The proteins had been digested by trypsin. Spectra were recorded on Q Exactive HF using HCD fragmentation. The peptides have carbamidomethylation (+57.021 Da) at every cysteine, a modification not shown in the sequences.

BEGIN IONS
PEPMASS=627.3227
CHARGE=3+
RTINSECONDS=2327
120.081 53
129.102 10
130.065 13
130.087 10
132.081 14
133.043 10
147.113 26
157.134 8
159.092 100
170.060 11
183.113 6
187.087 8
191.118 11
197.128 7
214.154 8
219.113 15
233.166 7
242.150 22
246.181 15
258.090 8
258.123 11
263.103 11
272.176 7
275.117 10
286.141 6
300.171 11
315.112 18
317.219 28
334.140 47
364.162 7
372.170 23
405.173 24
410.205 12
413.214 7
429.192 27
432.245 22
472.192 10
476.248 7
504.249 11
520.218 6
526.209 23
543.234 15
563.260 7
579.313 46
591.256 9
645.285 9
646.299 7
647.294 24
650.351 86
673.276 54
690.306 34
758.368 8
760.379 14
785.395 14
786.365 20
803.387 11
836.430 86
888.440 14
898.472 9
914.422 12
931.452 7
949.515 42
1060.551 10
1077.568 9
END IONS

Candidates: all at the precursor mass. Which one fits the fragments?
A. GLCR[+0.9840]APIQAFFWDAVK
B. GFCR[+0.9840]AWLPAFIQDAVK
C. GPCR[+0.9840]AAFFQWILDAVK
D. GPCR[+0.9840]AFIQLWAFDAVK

D, peptide GPCR[+0.9840]AFIQLWAFDAVK.

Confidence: 90%
What each peak is: [(120.081, "imm F"), (129.102, "y1-H2O+"), (130.087, "y1-NH3+"), (133.043, "imm C(cam)"), (147.113, "y1+"), (159.092, "imm W"), (191.118, "int. AF-CO"), (214.154, "int. IQ-CO"), (219.113, "int. AF"), (242.150, "int. IQ"), (246.181, "y2+"), (258.090, "int. PC"), (258.123, "int. WA"), (263.103, "int. FD"), (272.176, "int. LW-CO"), (286.141, "int. DAV"), (300.171, "int. LW"), (315.112, "b3+"), (317.219, "y3+"), (334.140, "int. AFD"), (410.205, "y7-NH3++"), (432.245, "y4+"), (520.218, "int. WAFD"), (526.209, "b5-NH3+"), (543.234, "b5+"), (579.313, "y5+"), (650.351, "y6+"), (673.276, "b6-NH3+"), (690.306, "b6+"), (786.365, "b7-NH3+"), (803.387, "b7+"), (836.430, "y7+"), (914.422, "b8-NH3+"), (931.452, "b8+"), (949.515, "y8+"), (1060.551, "y9-NH3+"), (1077.568, "y9+")]